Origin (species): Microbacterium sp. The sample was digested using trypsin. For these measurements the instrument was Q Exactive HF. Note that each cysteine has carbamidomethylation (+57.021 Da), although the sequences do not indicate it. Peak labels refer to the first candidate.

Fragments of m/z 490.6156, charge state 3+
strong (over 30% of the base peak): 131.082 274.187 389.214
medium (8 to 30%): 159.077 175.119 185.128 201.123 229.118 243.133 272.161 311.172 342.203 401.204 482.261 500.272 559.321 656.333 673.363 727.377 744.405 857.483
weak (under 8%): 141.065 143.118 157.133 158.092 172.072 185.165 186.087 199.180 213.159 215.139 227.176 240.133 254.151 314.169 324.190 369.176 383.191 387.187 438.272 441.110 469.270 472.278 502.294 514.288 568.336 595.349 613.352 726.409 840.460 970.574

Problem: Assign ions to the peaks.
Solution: 131.082 (a2), 141.065 (b2-H2O), 157.133 (AI-CO internal), 158.092 (y1-NH3), 159.077 (b2), 172.072 (NG internal), 175.119 (y1), 185.128 (AI internal), 185.165 (VL-CO internal), 186.087 (AN internal), 199.180 (LL-CO internal), 201.123 (EV-CO internal), 213.159 (VL internal), 215.139 (IE-CO internal), 227.176 (LL internal), 229.118 (EV internal), 243.133 (IE internal), 254.151 (b3-H2O), 272.161 (b3), 274.187 (y2), 314.169 (AIE internal), 324.190 (IEV-H2O internal), 342.203 (IEV internal), 383.191 (b4-H2O), 389.214 (y3), 401.204 (b4), 472.278 (a5), 482.261 (b5-H2O), 500.272 (b5), 502.294 (y4), 559.321 (y5), 595.349 (b6-H2O), 613.352 (b6), 656.333 (y6-NH3), 673.363 (y6), 727.377 (y7-NH3), 744.405 (y7), 840.460 (y8-NH3), 857.483 (y8), 970.574 (y9)

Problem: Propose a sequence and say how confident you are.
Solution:
1) SAIEVLLANGIDVR	0.99

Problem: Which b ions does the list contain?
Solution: b2, b3, b4, b5 and b6.

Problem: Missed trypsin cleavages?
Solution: Missed sites: 0.

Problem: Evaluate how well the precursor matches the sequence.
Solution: Taking 490.6156 as the calculated m/z, the error equals 0.0 ppm.